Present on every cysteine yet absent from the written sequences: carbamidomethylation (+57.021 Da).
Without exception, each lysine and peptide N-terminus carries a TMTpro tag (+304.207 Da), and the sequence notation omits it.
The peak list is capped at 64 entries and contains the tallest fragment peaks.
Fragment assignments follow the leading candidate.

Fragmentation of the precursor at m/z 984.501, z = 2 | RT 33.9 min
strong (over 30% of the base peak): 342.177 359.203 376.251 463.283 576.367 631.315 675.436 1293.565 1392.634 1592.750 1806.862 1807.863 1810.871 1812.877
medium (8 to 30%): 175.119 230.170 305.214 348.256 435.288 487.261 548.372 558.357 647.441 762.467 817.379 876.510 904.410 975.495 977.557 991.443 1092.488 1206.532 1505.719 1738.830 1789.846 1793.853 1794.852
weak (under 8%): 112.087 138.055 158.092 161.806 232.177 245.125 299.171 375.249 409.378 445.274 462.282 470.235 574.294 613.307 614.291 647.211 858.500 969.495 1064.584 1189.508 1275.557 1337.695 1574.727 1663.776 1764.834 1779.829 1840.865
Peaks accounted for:
y6	631.315
y13	1293.565
b1	376.251
b2	463.283
b3	576.367
b4	675.436
y3-NH3	342.177
y3	359.203
y14	1392.634
y16	1592.750
y1	175.119
a3	548.372
a1	348.256
whole tag	305.214
y11	1092.488
y10	991.443
y12	1206.532
b5	762.467
y9	904.410
y8	817.379
y15	1505.719
b3-H2O	558.357
p-H2O++	975.495
b7	977.557
b6	876.510
a4	647.441
y4	487.261
a2	435.288
y13-H2O	1275.557
imm. R-NH3	112.087
y2-NH3	245.125
b2-H2O	445.274
y4-NH3	470.235
y12-NH3	1189.508
y5	574.294
b11	1337.695
y1-NH3	158.092
y6-H2O	613.307
y6-NH3	614.291
b8	1064.584
y16-H2O	1574.727
b6-H2O	858.500
ID: ASLVSNTSSGEGSQPSR
Certainty: 0.99
Theoretical neutral mass: 1966.9881 Da; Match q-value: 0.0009; Species: Homo sapiens; Cleavage: one end was not made by the enzyme

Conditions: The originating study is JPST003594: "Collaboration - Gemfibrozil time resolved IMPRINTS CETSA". Sampled organism(s): Homo sapiens. The sample: strain: PC3; fraction: 7. Enzymatic digestion was performed using trypsin. MS2 spectra: HCD, acquired on Q Exactive.